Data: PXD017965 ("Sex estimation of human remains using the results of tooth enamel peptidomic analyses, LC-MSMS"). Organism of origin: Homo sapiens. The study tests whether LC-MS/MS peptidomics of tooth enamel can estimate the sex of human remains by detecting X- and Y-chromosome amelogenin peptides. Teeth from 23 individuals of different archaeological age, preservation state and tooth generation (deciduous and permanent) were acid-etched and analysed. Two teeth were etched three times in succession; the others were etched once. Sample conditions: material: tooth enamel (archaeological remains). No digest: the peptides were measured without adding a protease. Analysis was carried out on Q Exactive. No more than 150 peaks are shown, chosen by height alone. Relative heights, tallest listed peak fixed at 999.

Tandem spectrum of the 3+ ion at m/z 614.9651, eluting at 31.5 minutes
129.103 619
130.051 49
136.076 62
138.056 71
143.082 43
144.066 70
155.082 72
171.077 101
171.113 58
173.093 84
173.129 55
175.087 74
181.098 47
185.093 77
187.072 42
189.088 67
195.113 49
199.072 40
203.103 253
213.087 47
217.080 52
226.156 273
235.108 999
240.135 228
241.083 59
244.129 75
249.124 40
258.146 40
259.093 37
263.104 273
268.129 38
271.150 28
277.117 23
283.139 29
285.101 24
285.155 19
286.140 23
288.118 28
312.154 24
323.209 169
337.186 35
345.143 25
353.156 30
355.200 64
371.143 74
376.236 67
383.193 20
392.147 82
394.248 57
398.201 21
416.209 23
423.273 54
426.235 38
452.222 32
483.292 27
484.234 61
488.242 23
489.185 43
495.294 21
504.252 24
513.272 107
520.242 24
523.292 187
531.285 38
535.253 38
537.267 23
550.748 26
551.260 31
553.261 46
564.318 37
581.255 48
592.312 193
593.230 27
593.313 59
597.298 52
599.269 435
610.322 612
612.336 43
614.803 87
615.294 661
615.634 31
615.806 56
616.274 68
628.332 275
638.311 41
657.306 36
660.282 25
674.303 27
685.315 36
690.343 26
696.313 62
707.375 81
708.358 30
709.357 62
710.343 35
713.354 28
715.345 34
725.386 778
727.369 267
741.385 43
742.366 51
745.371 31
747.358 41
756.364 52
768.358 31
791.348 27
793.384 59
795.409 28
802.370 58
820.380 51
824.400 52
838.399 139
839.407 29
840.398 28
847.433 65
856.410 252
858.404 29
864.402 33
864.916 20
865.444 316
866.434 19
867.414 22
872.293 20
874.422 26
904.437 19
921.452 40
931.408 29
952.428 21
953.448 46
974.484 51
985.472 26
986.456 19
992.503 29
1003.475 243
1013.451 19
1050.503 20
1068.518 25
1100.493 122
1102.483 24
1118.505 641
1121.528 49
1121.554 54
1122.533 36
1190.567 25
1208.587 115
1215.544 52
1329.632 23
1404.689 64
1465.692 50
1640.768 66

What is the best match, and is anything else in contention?
1) DFEKPKEEDPPKAESP, probability 0.99

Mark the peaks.
m/z 185.093: y2-H2O
m/z 195.113: PP internal
m/z 203.103: y2
m/z 213.087: DP internal
m/z 226.156: KP internal
m/z 235.108: a2
m/z 240.135: EK-H2O internal
m/z 241.083: EE-H2O internal
m/z 249.124: FE-CO internal
m/z 258.146: EK internal
m/z 259.093: EE internal
m/z 263.104: b2
m/z 277.117: FE internal
m/z 288.118: AES internal
m/z 323.209: PPK internal
m/z 337.186: EKP-H2O internal
m/z 355.200: EKP internal
m/z 392.147: b3
m/z 394.248: PPKA internal
m/z 426.235: PKAE internal
m/z 483.292: EKPK internal
m/z 513.272: y5-H2O
m/z 520.242: b4
m/z 523.292: PPKAE internal
m/z 531.285: y5
m/z 550.748: b9-H2O++
m/z 599.269: b10-H2O++
m/z 610.322: y6-H2O
m/z 628.332: y6
m/z 707.375: y7-H2O
m/z 708.358: y7-NH3
m/z 725.386: y7
m/z 727.369: b6-H2O
m/z 747.358: b13-H2O++
m/z 756.364: b13++
m/z 856.410: b7-H2O
m/z 864.402: b15++
m/z 874.422: b7
m/z 952.428: y9-NH3
m/z 985.472: b8-H2O
m/z 986.456: b8-NH3
m/z 1003.475: b8
m/z 1100.493: b9-H2O
m/z 1118.505: b9
m/z 1208.587: y11-H2O
m/z 1215.544: b10
m/z 1640.768: b14